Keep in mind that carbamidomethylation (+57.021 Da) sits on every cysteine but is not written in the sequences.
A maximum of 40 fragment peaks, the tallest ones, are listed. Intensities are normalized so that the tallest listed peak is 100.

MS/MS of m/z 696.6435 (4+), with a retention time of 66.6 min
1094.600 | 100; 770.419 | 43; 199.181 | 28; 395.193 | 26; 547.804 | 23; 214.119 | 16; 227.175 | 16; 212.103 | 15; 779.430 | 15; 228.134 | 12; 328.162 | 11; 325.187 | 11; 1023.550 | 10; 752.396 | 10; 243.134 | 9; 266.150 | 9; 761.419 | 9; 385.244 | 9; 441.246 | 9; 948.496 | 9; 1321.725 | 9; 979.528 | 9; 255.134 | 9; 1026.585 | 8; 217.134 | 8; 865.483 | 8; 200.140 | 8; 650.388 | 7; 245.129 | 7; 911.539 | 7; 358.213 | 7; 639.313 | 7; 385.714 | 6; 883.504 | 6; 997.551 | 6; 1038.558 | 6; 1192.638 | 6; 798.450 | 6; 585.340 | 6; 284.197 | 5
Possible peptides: {"IIGTPPAEPFLLNVNIPNLPFEHIK": "fairly high"}
Mods: none | Mass error: +1.0 ppm | Share of listed intensity explained: 85% | Bond coverage: 11 of 24 | Measured neutral mass: 2782.545 Da
What each peak is:
mz,ion
199.181,a2
200.140,int LN-CO
212.103,int PN
214.119,int NV
217.134,int PF-CO
227.175,b2
228.134,int LN
245.129,int PF
266.150,int PPA
284.197,b3
325.187,int NIP
328.162,int NVN
358.213,int PFL
385.244,b4
385.714,y6++
395.193,int PPAE
441.246,y11+++
547.804,y9++
585.340,int PFLLN
639.313,int PPAEPF
650.388,b7
761.419,b8-H2O
770.419,y6
779.430,b8
883.504,y7
979.528,y8-H2O
997.551,y8
1023.550,b10
1094.600,y9
1321.725,y11

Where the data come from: This one is from Cupriavidus necator H16. The sample: strain: H16 (DSM 428); genome: GCA_000009285.2; material: whole cells; setting: chemostat steady state; medium: minimal medium, ammonium limitation (fructose carbon source); dilution rate: 0.25 per hour. The protein sample was treated with trypsin for digestion. The instrument was Q Exactive HF, and the fragmentation method was HCD.